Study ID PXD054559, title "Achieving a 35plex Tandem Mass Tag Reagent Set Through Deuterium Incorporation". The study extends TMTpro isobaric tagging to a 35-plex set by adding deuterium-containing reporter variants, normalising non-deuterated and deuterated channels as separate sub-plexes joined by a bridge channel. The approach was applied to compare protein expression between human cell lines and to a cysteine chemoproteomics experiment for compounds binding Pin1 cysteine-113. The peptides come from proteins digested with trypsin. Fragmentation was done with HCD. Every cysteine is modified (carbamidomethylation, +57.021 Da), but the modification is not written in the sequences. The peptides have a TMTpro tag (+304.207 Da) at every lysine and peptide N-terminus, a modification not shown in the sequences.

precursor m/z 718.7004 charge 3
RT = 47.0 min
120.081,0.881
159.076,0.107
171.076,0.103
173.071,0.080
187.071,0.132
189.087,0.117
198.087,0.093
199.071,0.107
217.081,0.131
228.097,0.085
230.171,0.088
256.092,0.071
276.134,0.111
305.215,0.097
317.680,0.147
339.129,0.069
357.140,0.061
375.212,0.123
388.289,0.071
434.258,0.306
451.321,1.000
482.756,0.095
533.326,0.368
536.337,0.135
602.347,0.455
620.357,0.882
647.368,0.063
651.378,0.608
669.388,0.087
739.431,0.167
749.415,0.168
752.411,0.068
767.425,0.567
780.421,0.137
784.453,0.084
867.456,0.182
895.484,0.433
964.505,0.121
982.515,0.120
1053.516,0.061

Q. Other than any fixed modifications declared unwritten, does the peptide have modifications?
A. Yes. Present: dioxidation on W12.

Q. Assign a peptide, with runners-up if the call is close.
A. EVSFQSTGESEW[Dioxidation]K
ID confidence: probable, 90%

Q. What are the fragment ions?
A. 120.081: imm. F, 159.076: int TG, 171.076: int ST-H2O, 187.071: int GE, 189.087: int ST, 199.071: int ES-H2O, 217.081: int ES, 276.134: int FQ, 305.215: whole tag, 434.258: b1, 451.321: y1, 533.326: b2, 602.347: b3-H2O, 620.357: b3, 651.378: y2-H2O, 669.388: y2, 739.431: a4, 749.415: b4-H2O, 767.425: b4, 780.421: y3-H2O, 867.456: y4-H2O, 895.484: b5, 964.505: b6-H2O, 982.515: b6, 1053.516: y6-H2O

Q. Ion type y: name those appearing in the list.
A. y1 and y2.

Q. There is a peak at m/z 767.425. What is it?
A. m/z 767.425 corresponds to b4, i.e. the first 4 residues (EVSF), charge 1+.

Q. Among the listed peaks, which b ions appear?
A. b1, b2, b3, b4, b5 and b6.